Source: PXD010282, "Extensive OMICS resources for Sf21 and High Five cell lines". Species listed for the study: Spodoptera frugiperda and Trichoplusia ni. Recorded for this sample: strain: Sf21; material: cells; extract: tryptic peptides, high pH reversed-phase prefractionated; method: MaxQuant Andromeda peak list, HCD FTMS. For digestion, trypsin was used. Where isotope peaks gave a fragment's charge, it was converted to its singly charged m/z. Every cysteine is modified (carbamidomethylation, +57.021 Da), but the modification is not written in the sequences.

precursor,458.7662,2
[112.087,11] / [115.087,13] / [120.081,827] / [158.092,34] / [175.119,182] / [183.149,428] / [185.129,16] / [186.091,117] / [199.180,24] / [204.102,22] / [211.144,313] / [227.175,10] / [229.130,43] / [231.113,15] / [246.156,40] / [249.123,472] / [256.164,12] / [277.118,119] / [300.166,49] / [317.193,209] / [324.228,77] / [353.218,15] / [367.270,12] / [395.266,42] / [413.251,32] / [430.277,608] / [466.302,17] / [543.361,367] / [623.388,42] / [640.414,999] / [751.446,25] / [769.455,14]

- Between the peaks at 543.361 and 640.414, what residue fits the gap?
  The observed gap, 97.053, agrees with the residue mass of proline (P), 97.053.

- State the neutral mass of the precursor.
  Computed: 915.518 Da. Method: (m/z − 1.00728) × 2.

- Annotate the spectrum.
  175.12 is y1+ +R, 246.16 is y2+ +A, 317.19 is y3+ +A, 430.28 is y4+ +I, 543.36 is y5+ +L, 640.41 is y6+ +P, 769.46 is y7+ +E, 277.12 is b2+ +FE, 158.09 is y1-NH3+, 229.13 is y2-NH3+, 300.17 is y3-NH3+, 413.25 is y4-NH3+, 623.39 is y6-NH3+, 751.45 is y7-H2O+, 249.12 is a2+, 183.15 is int PL-CO, 185.13 is int IA, 199.18 is int LI-CO, 211.14 is int PL, 227.18 is int LI, 256.16 is int IAA, 324.23 is int PLI, 395.27 is int PLIA, 466.30 is int PLIAA, 112.09 is immonium R-NH3, 120.08 is immonium F

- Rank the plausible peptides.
    FEPLIAAR [99%]

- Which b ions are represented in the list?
  b2.

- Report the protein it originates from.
  NADH dehydrogenase [ubiquinone] 1 alpha subcomplex subunit 7 (LOC118274545, A0A2H1V8C9, Spodoptera frugiperda), residues 33 to 40.

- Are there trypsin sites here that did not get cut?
  Zero missed sites.

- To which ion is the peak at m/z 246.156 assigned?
  What appears at m/z 246.156 is y2+, namely the last 2 residues (AR), charge 1+.